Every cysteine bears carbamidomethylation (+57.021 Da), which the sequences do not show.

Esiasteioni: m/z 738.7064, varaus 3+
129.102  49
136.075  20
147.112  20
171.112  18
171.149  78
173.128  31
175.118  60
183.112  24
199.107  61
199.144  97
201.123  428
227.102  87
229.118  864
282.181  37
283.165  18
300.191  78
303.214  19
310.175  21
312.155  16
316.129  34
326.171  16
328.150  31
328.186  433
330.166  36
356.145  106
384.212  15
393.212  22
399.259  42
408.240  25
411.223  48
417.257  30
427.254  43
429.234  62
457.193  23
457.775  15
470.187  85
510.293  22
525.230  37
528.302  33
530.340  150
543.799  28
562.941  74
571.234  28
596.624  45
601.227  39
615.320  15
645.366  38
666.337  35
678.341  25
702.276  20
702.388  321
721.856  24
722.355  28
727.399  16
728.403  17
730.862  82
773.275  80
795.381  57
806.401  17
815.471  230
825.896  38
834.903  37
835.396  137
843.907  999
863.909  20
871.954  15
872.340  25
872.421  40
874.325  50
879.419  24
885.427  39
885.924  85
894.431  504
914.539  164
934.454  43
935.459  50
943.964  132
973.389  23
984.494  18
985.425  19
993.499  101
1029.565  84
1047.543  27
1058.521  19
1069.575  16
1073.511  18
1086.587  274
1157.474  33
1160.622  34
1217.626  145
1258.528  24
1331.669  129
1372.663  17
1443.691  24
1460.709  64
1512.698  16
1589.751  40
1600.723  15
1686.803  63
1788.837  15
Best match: VEVVTPEENMGDVIGDLNKR - secure, 99%
PTMs: none; Elemental formula: C93H156N26O34S; Monoisotopic mass: 2213.0998 Da; Intensity explained: 84%; Bonds covered: 18 of 19; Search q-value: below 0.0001; Source protein: Elongation factor G (fusA, A0A0S3UJJ2); Residues whose order the peaks leave open: V1-E2
Fragment assignments: 171.11 [int IG], 171.15 [int VV-CO], 175.12 [y1], 199.11 [int TP], 199.14 [int VV], 201.12 [a2], 227.10 [int PE], 229.12 [b2], 300.19 [a3], 303.21 [y2], 310.18 [b3-H2O], 328.15 [int TPE], 328.19 [b3], 356.15 [int PEE], 399.26 [a4], 408.24 [y7++], 417.26 [y3], 427.25 [b4], 429.23 [int EVVT], 457.19 [int TPEE], 457.78 [y8++], 470.19 [int PEEN], 510.29 [b5-H2O], 528.30 [b5], 530.34 [y4], 543.80 [y10++], 601.23 [int PEENM], 645.37 [y5], 666.34 [y12++], 702.39 [y6], 721.86 [y13-H2O++], 722.36 [y13-H2O++ 13C], 730.86 [y13++], 795.38 [y14++], 815.47 [y7], 834.90 [y15-H2O++], 835.40 [y15-NH3++], 843.91 [y15++], 885.43 [y16-H2O++], 885.92 [y16-NH3++], 894.43 [y16++], 914.54 [y8], 935.46 [y17-NH3++], 943.96 [y17++], 984.49 [y18-H2O++], 993.50 [y18++], 1029.57 [y9], 1086.59 [y10], 1217.63 [y11], 1331.67 [y12], 1443.69 [y13-NH3], 1460.71 [y13], 1589.75 [y14], 1686.80 [y15]

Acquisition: Species of origin: Prevotella intermedia ATCC 25611 = DSM 20706. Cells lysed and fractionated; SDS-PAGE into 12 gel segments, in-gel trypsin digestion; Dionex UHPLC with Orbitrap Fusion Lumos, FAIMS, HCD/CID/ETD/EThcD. Sample details: strain: ATCC 25611. The sample was digested using trypsin. The instrument was Orbitrap Fusion Lumos.